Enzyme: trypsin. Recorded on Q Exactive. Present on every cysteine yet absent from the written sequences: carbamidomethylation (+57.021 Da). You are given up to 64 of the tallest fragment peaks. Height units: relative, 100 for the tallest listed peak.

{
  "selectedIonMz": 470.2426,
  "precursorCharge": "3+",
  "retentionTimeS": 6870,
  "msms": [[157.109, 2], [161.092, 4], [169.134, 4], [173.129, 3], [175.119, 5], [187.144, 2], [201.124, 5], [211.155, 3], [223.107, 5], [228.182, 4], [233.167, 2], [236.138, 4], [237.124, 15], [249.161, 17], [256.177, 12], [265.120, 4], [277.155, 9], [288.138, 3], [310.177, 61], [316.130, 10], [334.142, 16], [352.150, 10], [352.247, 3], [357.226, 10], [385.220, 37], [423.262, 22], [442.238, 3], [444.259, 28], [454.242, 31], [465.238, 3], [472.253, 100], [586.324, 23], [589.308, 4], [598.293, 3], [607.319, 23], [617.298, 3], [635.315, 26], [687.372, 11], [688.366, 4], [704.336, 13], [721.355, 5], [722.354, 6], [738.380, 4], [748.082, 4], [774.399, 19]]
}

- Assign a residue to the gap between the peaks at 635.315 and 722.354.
  A gap of 87.039 fits serine (S), residue mass 87.032.

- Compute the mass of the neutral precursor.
  1407.706 Da; that is (m/z − 1.00728) times 3.

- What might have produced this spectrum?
  RVESYSTYIYK - 0.99

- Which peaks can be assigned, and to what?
  a2: 228.182
internal TY-CO: 237.124
internal YI-CO: 249.161
b2: 256.177
internal TY: 265.120
internal YI: 277.155
y2: 310.177
internal YST-H2O: 334.142
internal YST: 352.150
a3: 357.226
b3: 385.220
y3: 423.262
a4: 444.259
b4-H2O: 454.242
internal STYI: 465.238
b4: 472.253
y4: 586.324
a5: 607.319
b5: 635.315
y5: 687.372
b6-H2O: 704.336
b6: 722.354
y6: 774.399

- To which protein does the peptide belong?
  Histone H2B (THAPSDRAFT_27352, B8BX20, Thalassiosira pseudonana), residues 29 to 39 (not unique: other genes encoding it, 1).

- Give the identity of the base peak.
  The peak at m/z 472.253 belongs to b4, i.e. the first 4 residues (RVES), charge 1+.

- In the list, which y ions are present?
  y2, y3, y4, y5 and y6.

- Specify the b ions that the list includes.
  b2, b3, b4, b5 and b6.